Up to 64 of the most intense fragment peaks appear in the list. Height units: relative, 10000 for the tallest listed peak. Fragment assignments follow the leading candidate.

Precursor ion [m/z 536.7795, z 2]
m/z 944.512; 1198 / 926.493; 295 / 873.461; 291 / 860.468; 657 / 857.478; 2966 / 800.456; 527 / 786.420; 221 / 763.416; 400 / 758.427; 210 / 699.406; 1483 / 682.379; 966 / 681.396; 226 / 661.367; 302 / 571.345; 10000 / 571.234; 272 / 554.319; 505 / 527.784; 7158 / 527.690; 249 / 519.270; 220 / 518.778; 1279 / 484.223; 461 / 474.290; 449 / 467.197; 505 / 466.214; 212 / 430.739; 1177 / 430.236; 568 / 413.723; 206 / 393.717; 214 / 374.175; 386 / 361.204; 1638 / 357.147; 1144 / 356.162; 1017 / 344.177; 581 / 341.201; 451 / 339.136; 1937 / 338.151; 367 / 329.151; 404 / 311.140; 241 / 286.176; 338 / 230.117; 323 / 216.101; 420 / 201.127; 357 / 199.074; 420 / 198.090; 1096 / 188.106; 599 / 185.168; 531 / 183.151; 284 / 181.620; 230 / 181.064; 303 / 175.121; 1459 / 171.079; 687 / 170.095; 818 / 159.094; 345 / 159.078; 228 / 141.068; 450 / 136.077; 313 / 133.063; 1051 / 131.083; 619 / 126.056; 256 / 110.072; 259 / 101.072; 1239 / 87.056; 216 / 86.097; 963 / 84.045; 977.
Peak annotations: y1+ +R = 175.121, y2+ +W = 361.204, y3+ +I = 474.290, y4+ +P = 571.345, y4++ = 286.176, y5+ +Q = 699.406, y6+ +T = 800.456, y7+ +G = 857.478, y8+ +S = 944.512, b2+ +QS = 216.101, b4+ +GT = 374.175, y2-NH3+ = 344.177, y4-NH3+ = 554.319, y5-NH3+ = 682.379, y8-H2O+ = 926.493, b2-H2O+ = 198.090, b2-NH3+ = 199.074, b4-H2O+ = 356.162, b4-NH3+ = 357.147, b5-H2O+ = 484.223, a1+ = 101.072, a2+ = 188.106, p-H2O++ = 527.784, int. GT-CO = 131.083, int. GT-H2O = 141.068, int. GT = 159.078, int. TQ = 230.117, immonium Q-NH3 = 84.045, immonium L/I = 86.097, immonium W = 159.094
Putative peptide: QSGTQPIWR, confident, 99%
Modifications: none
Elemental formula: C47H73N15O14
Precursor mass error: -1.6 ppm
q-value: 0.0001
Precursor neutral mass: 1071.544 Da
Peptide ends: one end was not made by the enzyme

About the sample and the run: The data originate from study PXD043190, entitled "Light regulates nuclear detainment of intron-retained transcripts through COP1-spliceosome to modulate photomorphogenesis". In terms of species, the sample is from Arabidopsis thaliana. Recorded for this sample: genotype: DCS1 overexpression (YFP tag); treatment: immunoprecipitation bait DCS1 (YFP tag). Digestion of the proteins employed trypsin. Setup: Orbitrap Fusion, HCD.